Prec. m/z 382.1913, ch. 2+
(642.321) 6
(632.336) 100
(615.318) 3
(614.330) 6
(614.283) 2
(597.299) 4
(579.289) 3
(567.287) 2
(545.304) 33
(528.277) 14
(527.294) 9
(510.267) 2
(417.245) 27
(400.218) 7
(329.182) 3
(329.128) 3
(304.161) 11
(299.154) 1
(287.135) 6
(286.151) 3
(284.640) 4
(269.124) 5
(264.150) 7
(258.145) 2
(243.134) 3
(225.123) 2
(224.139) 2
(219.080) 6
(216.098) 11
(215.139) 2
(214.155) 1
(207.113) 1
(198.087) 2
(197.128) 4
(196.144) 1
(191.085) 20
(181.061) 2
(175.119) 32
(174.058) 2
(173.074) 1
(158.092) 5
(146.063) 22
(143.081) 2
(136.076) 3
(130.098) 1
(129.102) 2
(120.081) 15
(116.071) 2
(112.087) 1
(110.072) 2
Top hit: M(ox)AAGLER, probable, 95%
Mods: oxidation on M1
Elemental formula: C30H54N10O11S
Error: -1.8 ppm
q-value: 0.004
Observed mass: 762.368 Da
Residues the ladder does not order: M1-A2, A3-G4
Peaks accounted for:
- 112.087: Imm-R-NH3
- 143.081: int. AA
- 158.092: y1-NH3
- 175.119: y1
- 191.085: a2
- 215.139: int. LE-CO
- 219.080: b2
- 225.123: int. LE-H2O
- 243.134: int. LE
- 264.150: y5-H2O++
- 286.151: y2-H2O
- 287.135: y2-NH3
- 304.161: y2
- 329.128: b4-H2O
- 400.218: y3-NH3
- 417.245: y3
- 527.294: y5-H2O
- 528.277: y5-NH3
- 545.304: y5

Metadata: Sample organism: Homo sapiens. Recorded for this sample: material: sputum. Enzyme used for proteolysis: trypsin. Instrument | Q Exactive HF.